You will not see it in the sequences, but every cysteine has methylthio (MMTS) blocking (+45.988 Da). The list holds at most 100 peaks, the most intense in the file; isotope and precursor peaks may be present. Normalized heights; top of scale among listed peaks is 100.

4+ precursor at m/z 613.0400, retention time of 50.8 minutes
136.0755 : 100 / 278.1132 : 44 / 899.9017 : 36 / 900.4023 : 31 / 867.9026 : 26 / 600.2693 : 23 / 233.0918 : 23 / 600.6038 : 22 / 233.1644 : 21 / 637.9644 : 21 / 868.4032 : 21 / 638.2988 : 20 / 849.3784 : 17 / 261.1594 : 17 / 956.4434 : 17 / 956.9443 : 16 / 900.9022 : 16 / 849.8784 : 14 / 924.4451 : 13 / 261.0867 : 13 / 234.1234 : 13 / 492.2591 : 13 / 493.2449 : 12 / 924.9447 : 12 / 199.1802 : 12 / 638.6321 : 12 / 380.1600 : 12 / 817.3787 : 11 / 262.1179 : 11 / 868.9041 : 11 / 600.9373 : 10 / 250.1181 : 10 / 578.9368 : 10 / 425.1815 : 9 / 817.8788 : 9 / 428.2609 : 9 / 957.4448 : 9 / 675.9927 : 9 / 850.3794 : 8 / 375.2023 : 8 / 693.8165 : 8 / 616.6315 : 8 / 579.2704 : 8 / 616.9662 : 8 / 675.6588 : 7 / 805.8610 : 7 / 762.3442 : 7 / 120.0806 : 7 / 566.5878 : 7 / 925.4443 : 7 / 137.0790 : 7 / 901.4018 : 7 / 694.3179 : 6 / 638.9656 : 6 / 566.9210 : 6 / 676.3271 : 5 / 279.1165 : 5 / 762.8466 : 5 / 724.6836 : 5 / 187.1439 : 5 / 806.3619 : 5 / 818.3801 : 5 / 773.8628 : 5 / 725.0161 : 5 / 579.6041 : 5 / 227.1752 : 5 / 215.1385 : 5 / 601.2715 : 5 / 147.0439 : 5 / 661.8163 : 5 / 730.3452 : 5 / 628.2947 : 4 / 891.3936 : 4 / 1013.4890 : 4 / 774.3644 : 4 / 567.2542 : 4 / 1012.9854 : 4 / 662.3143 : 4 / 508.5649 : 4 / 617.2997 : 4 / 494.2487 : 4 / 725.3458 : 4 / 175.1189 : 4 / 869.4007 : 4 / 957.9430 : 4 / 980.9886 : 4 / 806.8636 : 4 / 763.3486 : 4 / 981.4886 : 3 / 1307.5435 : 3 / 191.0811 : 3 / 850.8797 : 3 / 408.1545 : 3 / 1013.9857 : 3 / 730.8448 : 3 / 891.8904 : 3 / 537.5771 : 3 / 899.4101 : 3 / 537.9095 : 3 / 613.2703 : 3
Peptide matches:
  YNFLITSSHMQNRYSN(deam)GIM(ox)R [95%]
Calculated monoisotopic mass: 2448.1314 Da
Error: -0.2 ppm
Matched intensity: 89%
Cleavages seen: 12 of 19
Peak annotations: 175.1189 -> y1 | 492.2591 -> y4 | 628.2947 -> y10 2+ | 693.8165 -> y11 2+ | 762.3442 -> y12 2+ | 508.5649 -> y12 3+ | 805.8610 -> y13 2+ | 537.5771 -> y13 3+ | 849.3784 -> y14 2+ | 566.5878 -> y14 3+ | 899.9017 -> y15 2+ | 600.2693 -> y15 3+ | 956.4434 -> y16 2+ | 637.9644 -> y16 3+ | 1012.9854 -> y17 2+ | 675.6588 -> y17 3+ | 724.6836 -> y18 3+ | 278.1132 -> b2 | 425.1815 -> b3 | 661.8163 -> b11 2+ | 428.2609 -> y4-CH4SO | 730.3452 -> y12-CH4SO 2+ | 773.8628 -> y13-CH4SO 2+ | 817.3787 -> y14-CH4SO 2+ | 867.9026 -> y15-CH4SO 2+ | 891.3936 -> y15-NH3 2+ | 924.4451 -> y16-CH4SO 2+ | 980.9886 -> y17-CH4SO 2+ | 261.0867 -> b2-NH3 | 408.1545 -> b3-NH3 | 250.1181 -> a2 | 187.1439 -> internal-IT-CO | 199.1802 -> internal-LI-CO | 215.1385 -> internal-IT | 227.1752 -> internal-LI | 233.1644 -> internal-FL-CO | 234.1234 -> internal-NF-CO | 261.1594 -> internal-FL | 262.1179 -> internal-NF | 375.2023 -> internal-NFL | 120.0806 -> F immonium | 136.0755 -> Y immonium | 137.0790 -> Y immonium isotope | 279.1165 -> b2 isotope | 537.9095 -> y13 3+ isotope | 566.9210 -> y14 3+ isotope | 567.2542 -> y14 3+ 2nd isotope | 600.6038 -> y15 3+ isotope | 600.9373 -> y15 3+ 2nd isotope | 601.2715 -> y15 3+ 3rd isotope | 638.2988 -> y16 3+ isotope | 638.6321 -> y16 3+ 2nd isotope | 638.9656 -> y16 3+ 3rd isotope | 662.3143 -> b11 2+ isotope | 675.9927 -> y17 3+ isotope | 676.3271 -> y17 3+ 2nd isotope | 694.3179 -> y11 2+ isotope | 725.0161 -> y18 3+ isotope | 725.3458 -> y18 3+ 2nd isotope | 730.8448 -> y12-CH4SO 2+ isotope | 762.8466 -> y12 2+ isotope | 763.3486 -> y12 2+ 2nd isotope | 774.3644 -> y13-CH4SO 2+ isotope | 806.3619 -> y13 2+ isotope | 806.8636 -> y13 2+ 2nd isotope | 817.8788 -> y14-CH4SO 2+ isotope | 818.3801 -> y14-CH4SO 2+ 2nd isotope | 849.8784 -> y14 2+ isotope | 850.3794 -> y14 2+ 2nd isotope | 850.8797 -> y14 2+ 3rd isotope | 868.4032 -> y15-CH4SO 2+ isotope | 868.9041 -> y15-CH4SO 2+ 2nd isotope | 869.4007 -> y15-CH4SO 2+ 3rd isotope | 891.8904 -> y15-NH3 2+ isotope | 900.4023 -> y15 2+ isotope | 900.9022 -> y15 2+ 2nd isotope | 901.4018 -> y15 2+ 3rd isotope | 924.9447 -> y16-CH4SO 2+ isotope | 925.4443 -> y16-CH4SO 2+ 2nd isotope | 956.9443 -> y16 2+ isotope | 957.4448 -> y16 2+ 2nd isotope | 957.9430 -> y16 2+ 3rd isotope | 981.4886 -> y17-CH4SO 2+ isotope | 1013.4890 -> y17 2+ isotope | 1013.9857 -> y17 2+ 2nd isotope

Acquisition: Proteins were proteolysed with trypsin. The technique used to fragment the peptides was HCD.